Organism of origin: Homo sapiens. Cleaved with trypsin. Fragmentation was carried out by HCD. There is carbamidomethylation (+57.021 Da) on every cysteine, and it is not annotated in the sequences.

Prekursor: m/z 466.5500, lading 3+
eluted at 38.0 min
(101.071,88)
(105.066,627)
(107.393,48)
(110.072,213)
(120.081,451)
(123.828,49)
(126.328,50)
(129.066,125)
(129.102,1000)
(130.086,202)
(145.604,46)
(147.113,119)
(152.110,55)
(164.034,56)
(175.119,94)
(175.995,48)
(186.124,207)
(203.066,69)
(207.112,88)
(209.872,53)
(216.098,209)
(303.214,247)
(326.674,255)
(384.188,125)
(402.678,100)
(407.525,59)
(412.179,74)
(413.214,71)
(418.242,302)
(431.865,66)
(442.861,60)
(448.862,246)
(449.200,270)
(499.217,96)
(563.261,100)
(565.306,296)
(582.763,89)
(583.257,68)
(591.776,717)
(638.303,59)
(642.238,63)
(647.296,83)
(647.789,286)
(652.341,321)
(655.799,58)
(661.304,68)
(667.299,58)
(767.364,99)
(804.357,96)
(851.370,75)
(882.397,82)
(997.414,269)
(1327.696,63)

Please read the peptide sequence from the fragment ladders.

The precursor m/z of 466.5500 at charge 3+ translates to a neutral mass of 1396.628 Da.

y series | from C-terminus | start H2O + H+ (19.018):
y1 147.113: +128.095 = K
y2 303.214: +156.101 = R
y3 418.242: +115.028 = D
y4 565.306: +147.064 = F
y5 652.341: +87.035 = S
y6 767.364: +115.023 = D
y7 882.397: +115.033 = D
y8 997.414: +115.017 = D
Last y -> MH+ (whole peptide): 400.22 = an unread stretch

Sequence with mass gaps: (400.22 Da)DDDSFDRK.

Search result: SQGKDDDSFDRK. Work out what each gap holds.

SQGK weighs 400.207, for the gap of 400.22.
Peptide mass: 1396.622 Da (calculated).

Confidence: almost certain, 99%
Ions assigned:
101.071,imm. Q
120.081,imm. F
129.102,y1-H2O
130.086,y1-NH3
147.113,y1
152.110,y2++
186.124,int. GK
203.066,int. DS
216.098,b2
303.214,y2
326.674,y5++
384.188,y6++
418.242,y3
499.217,y8++
563.261,y9++
565.306,y4
582.763,y10-H2O++
583.257,y10-NH3++
591.776,y10++
647.296,y11-NH3++
652.341,y5
655.799,y11++
767.364,y6
882.397,y7
997.414,y8